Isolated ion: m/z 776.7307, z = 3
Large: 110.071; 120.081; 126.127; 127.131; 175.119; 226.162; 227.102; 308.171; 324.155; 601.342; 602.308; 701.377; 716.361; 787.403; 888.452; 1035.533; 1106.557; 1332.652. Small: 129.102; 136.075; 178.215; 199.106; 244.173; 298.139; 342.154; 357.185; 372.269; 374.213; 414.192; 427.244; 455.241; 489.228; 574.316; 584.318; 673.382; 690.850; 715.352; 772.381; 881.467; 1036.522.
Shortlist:
* LGHFFVPTPPEAFTADQVAQR - 99%
Monoisotopic mass: 2327.1699 Da
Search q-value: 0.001
Protein: DUF885 domain-containing protein (KCV87_29570, A0AA45R363)
Neutral mass: 2327.170 Da
Matched peaks: 110.071 imm. H | 120.081 imm. F | 175.119 y1 | 199.106 int. PT | 227.102 int. PE | 298.139 int. PEA | 308.171 b3 | 324.155 int. PPE | 342.154 int. GHF | 357.185 y3-NH3 | 374.213 y3 | 427.244 a4 | 455.241 b4 | 574.316 a5 | 584.318 y5-NH3 | 601.342 y5 | 602.308 b5 | 673.382 a6 | 701.377 b6 | 715.352 y13++ | 716.361 y6 | 787.403 y7 | 881.467 b8-H2O | 888.452 y8 | 1106.557 y10 | 1332.652 y12

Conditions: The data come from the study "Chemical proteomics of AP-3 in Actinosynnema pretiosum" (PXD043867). The biological source of the sample is Actinosynnema pretiosum. The study asks which proteins of the ansamitocin P-3 (AP-3) producer Actinosynnema pretiosum bind its own product. Cell lysates were photo-crosslinked with an AP-3-derived diazirine-alkyne probe (QG-YNE) or a control probe lacking AP-3 (dead-YNE), enriched on streptavidin, and compared by TMT 2-plex in three assays with different UV exposure times. Sample details: strain: ATCC 31280; material: mycelium cell lysate; genotype: wild type; extract: photoaffinity probe pull-down, streptavidin enrichment; tmt mix: dead-YNE control probe (126) and QG-YNE AP-3 probe (127). Protease: trypsin. Note that the data were acquired on Orbitrap Fusion Lumos with HCD fragmentation.